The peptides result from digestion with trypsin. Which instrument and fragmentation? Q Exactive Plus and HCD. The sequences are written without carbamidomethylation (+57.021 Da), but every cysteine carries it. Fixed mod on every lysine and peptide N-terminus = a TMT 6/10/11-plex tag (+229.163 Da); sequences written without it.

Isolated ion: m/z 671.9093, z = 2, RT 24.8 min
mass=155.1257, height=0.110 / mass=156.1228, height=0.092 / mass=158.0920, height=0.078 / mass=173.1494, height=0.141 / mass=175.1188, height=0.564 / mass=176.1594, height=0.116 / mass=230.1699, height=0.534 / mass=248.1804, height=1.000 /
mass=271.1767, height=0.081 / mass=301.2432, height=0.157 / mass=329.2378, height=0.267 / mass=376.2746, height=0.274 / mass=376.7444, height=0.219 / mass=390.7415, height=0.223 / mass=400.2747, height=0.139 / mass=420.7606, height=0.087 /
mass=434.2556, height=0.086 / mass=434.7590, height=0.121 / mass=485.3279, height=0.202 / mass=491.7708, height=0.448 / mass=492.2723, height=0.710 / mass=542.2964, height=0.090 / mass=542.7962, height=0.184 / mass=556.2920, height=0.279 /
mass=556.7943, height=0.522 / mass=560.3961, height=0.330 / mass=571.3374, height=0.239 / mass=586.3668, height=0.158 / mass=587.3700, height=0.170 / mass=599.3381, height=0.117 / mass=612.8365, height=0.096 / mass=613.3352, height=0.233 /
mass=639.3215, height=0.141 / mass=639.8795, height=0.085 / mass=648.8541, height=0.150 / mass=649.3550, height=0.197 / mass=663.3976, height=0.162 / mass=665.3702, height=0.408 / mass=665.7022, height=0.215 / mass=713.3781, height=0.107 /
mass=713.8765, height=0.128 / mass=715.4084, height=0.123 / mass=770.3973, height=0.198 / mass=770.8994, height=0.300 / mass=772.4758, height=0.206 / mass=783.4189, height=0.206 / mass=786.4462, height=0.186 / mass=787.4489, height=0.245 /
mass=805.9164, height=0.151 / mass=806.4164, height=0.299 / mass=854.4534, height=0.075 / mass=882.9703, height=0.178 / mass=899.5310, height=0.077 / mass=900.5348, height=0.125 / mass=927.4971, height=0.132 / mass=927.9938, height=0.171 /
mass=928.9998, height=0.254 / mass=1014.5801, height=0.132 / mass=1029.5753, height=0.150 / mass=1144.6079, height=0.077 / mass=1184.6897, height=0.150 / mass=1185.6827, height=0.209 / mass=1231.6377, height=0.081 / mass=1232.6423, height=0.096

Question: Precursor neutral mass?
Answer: 1341.804 Da = 2 × (m/z − 1.00728).

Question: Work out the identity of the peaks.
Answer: 230.1699 (tag ion) | 560.3961 (y3) | 376.2746 (y1) | 329.2378 (b1) | 571.3374 (b4) | 772.4758 (y5) | 783.4189 (b6) | 663.3976 (parent-NH3^2+) | 301.2432 (a1) | 400.2747 (b2) | 1014.5801 (y8) | 434.7590 (y6-H2O^2+) | 854.4534 (b7)

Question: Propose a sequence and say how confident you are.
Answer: VAGNPDAIK, 0.99

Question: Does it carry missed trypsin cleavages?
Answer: Missed cleavages: none.

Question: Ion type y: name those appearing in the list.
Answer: y1, y3, y5 and y8.

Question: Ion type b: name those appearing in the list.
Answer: b1, b2, b4, b6 and b7.